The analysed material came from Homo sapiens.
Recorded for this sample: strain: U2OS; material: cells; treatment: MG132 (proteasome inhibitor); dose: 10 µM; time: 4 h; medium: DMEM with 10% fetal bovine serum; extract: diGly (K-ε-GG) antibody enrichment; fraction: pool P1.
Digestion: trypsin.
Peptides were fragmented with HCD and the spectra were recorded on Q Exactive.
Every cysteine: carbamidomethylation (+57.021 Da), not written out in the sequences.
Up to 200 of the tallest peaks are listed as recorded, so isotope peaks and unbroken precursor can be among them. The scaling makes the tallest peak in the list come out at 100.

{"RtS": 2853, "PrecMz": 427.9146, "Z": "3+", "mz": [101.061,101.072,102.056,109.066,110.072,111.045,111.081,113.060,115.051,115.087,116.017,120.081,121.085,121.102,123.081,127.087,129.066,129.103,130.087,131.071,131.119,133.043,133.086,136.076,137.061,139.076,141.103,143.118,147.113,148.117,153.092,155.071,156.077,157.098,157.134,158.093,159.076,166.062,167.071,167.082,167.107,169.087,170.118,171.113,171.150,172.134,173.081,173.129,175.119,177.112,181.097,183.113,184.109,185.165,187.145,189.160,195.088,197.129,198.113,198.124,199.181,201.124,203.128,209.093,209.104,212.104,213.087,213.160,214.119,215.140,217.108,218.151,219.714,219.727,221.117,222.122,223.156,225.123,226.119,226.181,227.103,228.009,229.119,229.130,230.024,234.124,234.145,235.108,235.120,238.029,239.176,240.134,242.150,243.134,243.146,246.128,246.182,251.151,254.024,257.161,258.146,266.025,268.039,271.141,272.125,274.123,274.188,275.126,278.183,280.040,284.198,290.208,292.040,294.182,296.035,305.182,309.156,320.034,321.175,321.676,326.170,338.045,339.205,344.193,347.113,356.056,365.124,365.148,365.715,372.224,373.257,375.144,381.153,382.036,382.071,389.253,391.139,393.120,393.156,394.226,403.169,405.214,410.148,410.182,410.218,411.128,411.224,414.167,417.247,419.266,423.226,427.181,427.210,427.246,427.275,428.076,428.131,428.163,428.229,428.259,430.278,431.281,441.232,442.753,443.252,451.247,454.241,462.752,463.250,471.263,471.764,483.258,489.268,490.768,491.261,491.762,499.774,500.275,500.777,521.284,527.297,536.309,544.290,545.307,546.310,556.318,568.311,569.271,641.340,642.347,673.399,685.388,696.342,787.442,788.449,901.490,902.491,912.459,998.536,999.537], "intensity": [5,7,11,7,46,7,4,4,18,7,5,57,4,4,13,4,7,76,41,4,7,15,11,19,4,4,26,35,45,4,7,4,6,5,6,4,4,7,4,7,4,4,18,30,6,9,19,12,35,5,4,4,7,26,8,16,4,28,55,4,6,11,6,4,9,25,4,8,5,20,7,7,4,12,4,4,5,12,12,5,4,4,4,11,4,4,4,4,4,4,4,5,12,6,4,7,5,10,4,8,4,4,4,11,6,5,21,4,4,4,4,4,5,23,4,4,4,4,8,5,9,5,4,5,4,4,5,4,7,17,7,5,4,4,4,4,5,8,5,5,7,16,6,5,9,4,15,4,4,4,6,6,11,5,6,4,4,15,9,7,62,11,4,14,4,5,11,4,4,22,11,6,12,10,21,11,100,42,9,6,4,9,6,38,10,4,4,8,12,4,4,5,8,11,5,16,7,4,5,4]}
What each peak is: [(499.774, "y8++"), (430.278, "y4"), (500.275, "y8++ isotope"), (545.307, "y5"), (175.119, "y1"), (143.118, "a2"), (171.113, "b2"), (491.261, "y8-NH3++"), (274.188, "y2"), (901.490, "y7"), (491.762, "y8-NH3++ isotope"), (787.442, "y6"), (454.241, "internal PNK(gg)"), (431.281, "y4 isotope"), (546.310, "y5 isotope"), (490.768, "y8-H2O++"), (500.777, "y8++ 2nd isotope"), (257.161, "y2-NH3"), (569.271, "internal PNK(gg)D"), (373.257, "y3"), (902.491, "y7 isotope"), (272.125, "internal DGV"), (998.536, "y8"), (788.449, "y6 isotope"), (394.226, "y6++"), (451.247, "y7++"), (284.198, "b3"), (158.093, "y1-NH3"), (999.537, "y8 isotope"), (527.297, "y5-H2O"), (556.318, "y9++")]
Leading candidate: LGLPNK(gg)DGVVR, high
Modifications: a diglycine remnant of ubiquitin on K6
Molecular formula: C55H96N18O17
Explained intensity: 27%
Source protein: Tuberin (TSC2, P49815)
Order not shown by the fragments: L1-G2